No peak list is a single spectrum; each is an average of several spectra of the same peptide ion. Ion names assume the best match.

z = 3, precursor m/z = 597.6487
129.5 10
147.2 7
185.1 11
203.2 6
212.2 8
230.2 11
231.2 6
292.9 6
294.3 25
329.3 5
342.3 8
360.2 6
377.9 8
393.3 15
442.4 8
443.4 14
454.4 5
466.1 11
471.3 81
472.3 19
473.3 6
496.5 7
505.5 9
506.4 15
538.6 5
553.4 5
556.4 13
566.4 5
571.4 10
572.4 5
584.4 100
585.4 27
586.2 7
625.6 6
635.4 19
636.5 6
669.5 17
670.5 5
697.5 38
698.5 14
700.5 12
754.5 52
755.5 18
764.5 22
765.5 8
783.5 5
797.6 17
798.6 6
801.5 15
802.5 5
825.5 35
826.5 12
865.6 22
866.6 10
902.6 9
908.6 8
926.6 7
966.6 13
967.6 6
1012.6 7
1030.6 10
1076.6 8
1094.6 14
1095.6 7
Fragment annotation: y1 (147.2), y2 (294.3), y3 (393.3), y4 (506.4), y5 (635.4), y6 (764.5), y7 (865.6), y8 (966.6), y10 (1094.6), b3 (342.3), b4 (471.3), b5 (584.4), b5++ (292.9), b6 (697.5), b7 (754.5), b7++ (377.9), b8 (825.5), b9 (926.6), y10-H2O (1076.6), b4-NH3 (454.4), b5-H2O (566.4), b9-H2O (908.6), b10-H2O++ (505.5), a5 (556.4), a6 (669.5), b4 M+1 (472.3), b5 M+1 (585.4), y5 M+1 (636.5), b6 M+1 (698.5), b7 M+1 (755.5), y6 M+1 (765.5), b8 M+1 (826.5), y7 M+1 (866.6), y8 M+1 (967.6), y10 M+1 (1095.6)
First choice: RANEIIGATTEELVM(+15.99)K 99%
Modifications: oxidation on M15
Chemical formula: C75H131N21O27S
Calculated monoisotopic mass: 1789.9244 Da
Bonds covered: 13 of 15
Stretches of unproven order: R1-N3

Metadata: The biological source of the sample is Zea mays. Dissociation method: HCD. Fragment masses are of low resolution, good to about 0.5 m/z.